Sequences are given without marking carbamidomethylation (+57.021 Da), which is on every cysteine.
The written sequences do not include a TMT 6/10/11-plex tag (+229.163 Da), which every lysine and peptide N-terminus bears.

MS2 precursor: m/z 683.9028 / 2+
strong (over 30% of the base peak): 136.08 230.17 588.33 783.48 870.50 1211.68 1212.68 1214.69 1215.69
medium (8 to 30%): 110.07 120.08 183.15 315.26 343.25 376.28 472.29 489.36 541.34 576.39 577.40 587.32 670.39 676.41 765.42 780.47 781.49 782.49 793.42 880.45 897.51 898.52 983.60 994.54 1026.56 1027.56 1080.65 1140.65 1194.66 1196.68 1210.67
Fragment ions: 376.28 -> y1 +K, 489.36 -> y2 +L, 576.39 -> y3 +S, 780.47 -> y5 +GF, 343.25 -> b1 +I, 472.29 -> b2 +E, 587.32 -> b3 +D, 315.26 -> a1, 120.08 -> immonium F, 230.17 -> tag ion
Peptide: IEDGFSLK [very high, 99%]
Mods: only the fixed ones
Elemental formula: C57[13C]8H105N11[15N]2O18
Theoretical neutral mass: 1365.7910 Da
Bond coverage: 6 of 7
Protein match: Antithrombin-III (SERPINC1, P01008)
Species: Homo sapiens
Order not shown by the fragments: G4-F5

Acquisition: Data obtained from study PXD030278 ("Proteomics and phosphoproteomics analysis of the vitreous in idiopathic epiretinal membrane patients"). The sample material stems from Homo sapiens. For digestion, trypsin was used. Instrument: Orbitrap Exploris 480 (fragmentation by HCD).